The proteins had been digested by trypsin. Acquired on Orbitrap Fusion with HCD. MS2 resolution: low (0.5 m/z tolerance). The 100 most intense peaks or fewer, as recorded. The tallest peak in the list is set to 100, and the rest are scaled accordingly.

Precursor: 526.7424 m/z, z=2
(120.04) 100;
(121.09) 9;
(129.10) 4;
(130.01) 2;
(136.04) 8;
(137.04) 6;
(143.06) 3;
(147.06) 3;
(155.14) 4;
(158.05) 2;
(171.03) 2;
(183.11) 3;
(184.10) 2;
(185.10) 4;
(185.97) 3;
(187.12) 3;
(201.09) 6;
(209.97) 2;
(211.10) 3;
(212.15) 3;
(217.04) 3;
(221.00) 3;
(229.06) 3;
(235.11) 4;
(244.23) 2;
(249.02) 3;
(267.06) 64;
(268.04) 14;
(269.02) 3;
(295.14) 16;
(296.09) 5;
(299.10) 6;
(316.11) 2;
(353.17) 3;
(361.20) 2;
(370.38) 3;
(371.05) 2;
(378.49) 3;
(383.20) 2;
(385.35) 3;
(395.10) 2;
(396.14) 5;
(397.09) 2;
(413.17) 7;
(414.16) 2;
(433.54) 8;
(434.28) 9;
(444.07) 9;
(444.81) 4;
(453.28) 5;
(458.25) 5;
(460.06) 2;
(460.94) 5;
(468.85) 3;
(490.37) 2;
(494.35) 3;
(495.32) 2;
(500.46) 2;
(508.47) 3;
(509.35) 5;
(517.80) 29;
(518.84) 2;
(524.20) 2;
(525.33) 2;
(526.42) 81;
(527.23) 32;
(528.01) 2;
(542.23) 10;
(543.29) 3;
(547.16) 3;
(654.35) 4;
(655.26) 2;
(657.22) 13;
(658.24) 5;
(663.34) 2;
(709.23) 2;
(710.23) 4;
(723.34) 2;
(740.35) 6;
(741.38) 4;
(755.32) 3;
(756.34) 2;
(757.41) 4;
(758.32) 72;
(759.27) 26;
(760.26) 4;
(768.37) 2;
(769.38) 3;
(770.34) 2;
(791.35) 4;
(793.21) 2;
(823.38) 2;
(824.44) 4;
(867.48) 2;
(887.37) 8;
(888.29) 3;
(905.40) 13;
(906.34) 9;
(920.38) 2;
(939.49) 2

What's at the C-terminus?
Lysine, i.e. K.

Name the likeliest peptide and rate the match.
{"FFTDENSGK(+8)": "99%"}

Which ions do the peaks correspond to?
{"155.14": "y1", "212.15": "y2", "299.10": "y3", "413.17": "y4", "542.23": "y5", "657.22": "y6", "758.32": "y7", "905.40": "y8", "295.14": "b2", "524.20": "y5-H2O", "740.35": "y7-H2O", "887.37": "y8-H2O", "444.07": "y8-H2O²⁺", "823.38": "b7-H2O", "267.06": "a2", "517.80": "precursor-H2O²⁺", "414.16": "y4 isotope", "543.29": "y5 isotope", "658.24": "y6 isotope", "759.27": "y7 isotope", "906.34": "y8 isotope"}

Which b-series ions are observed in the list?
b2.

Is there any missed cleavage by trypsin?
None present.